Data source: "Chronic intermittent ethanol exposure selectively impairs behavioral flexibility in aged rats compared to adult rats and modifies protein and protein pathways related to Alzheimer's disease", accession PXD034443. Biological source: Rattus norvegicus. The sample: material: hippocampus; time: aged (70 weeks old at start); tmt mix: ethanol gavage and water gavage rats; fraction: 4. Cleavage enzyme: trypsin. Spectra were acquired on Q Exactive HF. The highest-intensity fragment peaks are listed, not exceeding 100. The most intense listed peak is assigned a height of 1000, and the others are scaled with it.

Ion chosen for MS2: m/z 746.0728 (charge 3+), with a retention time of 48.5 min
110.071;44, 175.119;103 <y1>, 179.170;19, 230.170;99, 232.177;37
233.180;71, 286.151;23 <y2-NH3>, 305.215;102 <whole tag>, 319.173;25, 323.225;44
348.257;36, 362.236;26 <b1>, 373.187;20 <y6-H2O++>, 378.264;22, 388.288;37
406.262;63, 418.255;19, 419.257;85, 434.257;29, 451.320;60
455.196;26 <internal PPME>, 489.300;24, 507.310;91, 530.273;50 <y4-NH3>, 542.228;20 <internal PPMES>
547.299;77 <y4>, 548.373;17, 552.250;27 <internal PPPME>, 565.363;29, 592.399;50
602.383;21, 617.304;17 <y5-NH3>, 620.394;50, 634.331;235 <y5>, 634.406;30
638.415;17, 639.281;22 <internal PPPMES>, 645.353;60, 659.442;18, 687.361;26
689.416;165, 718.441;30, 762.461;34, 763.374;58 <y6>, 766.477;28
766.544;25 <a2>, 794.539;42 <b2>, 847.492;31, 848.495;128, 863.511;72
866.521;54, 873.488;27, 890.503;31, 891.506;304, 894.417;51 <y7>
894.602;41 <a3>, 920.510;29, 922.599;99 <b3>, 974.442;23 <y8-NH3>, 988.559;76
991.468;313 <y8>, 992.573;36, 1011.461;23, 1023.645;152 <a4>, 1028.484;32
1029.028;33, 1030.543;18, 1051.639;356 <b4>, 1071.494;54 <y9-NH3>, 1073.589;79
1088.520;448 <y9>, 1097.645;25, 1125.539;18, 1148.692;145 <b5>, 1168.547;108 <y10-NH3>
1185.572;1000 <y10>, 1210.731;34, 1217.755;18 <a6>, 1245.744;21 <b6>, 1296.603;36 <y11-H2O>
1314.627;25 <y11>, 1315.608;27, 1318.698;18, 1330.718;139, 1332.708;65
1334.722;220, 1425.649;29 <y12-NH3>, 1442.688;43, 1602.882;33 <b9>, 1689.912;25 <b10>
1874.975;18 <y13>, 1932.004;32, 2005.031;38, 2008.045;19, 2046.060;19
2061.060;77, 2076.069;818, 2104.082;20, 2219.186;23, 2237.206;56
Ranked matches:
1) [TMTpro]-GK[TMTpro]QEPPPMESPFQR	0.99
Elemental formula: C87[13C]14H160N22[15N]4O28S | Calculated mass: 2235.1967 Da | Bonds covered: 11 of 13 | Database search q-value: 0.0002 | Precursor neutral mass: 2235.197 Da | Residues whose order the peaks leave open: P11-Q13